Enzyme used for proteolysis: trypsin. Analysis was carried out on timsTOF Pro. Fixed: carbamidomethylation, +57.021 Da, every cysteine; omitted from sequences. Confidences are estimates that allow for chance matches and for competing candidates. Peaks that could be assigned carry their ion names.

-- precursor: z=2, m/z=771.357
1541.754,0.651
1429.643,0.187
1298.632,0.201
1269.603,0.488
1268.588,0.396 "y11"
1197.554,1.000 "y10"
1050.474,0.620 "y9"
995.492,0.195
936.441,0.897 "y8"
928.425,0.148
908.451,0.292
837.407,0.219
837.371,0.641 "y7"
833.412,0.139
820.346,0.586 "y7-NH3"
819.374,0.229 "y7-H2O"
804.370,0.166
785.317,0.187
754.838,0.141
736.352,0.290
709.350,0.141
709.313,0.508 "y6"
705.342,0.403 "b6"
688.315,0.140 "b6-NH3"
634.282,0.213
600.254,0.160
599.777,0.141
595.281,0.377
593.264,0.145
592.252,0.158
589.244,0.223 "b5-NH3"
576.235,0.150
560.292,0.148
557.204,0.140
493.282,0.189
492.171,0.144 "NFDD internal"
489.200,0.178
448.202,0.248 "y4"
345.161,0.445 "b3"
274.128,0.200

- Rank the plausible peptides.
  ICAFNVQNFDDAK
Estimated probability: 0.99

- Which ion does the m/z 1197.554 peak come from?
  What appears at m/z 1197.554 is y10, namely the last 10 residues (FNVQNFDDAK), charge 1+.

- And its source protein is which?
  Deoxyribonuclease-1-like 1 (A0A8C7TZN7, Oncorhynchus mykiss), residues 30 to 42 (not unique: other genes encoding it, 5).